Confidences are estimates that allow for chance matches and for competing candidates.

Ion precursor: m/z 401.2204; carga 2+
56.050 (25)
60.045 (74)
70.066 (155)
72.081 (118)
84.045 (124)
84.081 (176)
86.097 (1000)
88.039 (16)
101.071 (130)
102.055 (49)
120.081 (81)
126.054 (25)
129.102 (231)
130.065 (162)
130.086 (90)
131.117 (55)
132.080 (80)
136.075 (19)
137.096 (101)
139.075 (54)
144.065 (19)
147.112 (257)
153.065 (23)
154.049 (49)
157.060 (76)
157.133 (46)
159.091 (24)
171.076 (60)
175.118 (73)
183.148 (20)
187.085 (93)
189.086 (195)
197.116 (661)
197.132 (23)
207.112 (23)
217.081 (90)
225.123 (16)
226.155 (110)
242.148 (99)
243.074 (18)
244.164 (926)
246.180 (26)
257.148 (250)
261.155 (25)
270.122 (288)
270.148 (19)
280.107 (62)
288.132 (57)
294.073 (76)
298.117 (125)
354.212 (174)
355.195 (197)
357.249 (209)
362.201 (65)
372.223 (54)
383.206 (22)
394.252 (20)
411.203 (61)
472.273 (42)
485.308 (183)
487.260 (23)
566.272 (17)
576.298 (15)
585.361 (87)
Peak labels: a1 60.045 | immonium P 70.066 | immonium E-H2O 84.045 | immonium K-NH3 84.081 | immonium L/I 86.097 | immonium D 88.039 | immonium E 102.055 | y1-H2O 129.102 | y1-NH3 130.086 | y1 147.112 | a2 189.086 | b2 217.081 | y3 357.249 | y4 472.273 | y5 585.361
Putative peptide: SEIDPLK, probable, 85%; else SEIDLPK, unlikely, 10%
Theoretical neutral mass: 800.4280 Da
Explained intensity: 36%
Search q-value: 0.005
Protein match: DNA mismatch repair protein HSM3 (HSM3, P38348)
Position in protein: 107-113
Taxon: Saccharomyces cerevisiae
Order taken from the database: S1-E2, P5-L6

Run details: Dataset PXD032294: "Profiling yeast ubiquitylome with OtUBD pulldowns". This sample is of Saccharomyces cerevisiae origin. Sample conditions: material: whole cell lysate, affinity pulldown eluate; medium: YPD; time: mid-exponential phase. The enzyme used for digestion was trypsin. Recorded on Q Exactive.